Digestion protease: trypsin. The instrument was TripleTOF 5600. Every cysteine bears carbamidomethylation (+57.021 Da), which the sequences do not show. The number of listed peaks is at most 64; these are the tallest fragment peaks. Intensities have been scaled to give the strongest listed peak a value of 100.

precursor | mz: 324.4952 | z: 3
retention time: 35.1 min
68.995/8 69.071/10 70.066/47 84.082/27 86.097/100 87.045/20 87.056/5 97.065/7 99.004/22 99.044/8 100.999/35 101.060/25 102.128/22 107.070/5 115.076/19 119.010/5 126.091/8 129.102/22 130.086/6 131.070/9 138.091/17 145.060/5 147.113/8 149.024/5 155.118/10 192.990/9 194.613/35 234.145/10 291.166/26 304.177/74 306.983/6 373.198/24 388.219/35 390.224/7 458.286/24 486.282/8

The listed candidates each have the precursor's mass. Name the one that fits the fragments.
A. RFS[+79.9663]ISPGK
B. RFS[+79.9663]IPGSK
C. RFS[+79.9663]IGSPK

Final answer: B, RFS[+79.9663]IPGSK. Matches (b and y ions) = 4 for A, 6 for B and 4 for C.

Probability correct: 0.99
Annotation:
immonium P: 70.066
immonium K-NH3: 84.082
immonium L/I: 86.097
y1-H2O: 129.102
y1-NH3: 130.086
internal GS: 145.060
y1: 147.113
y4++: 194.613
y2: 234.145
y3: 291.166
b2: 304.177
b3-H3PO4: 373.198
y4: 388.219
b4-H3PO4: 486.282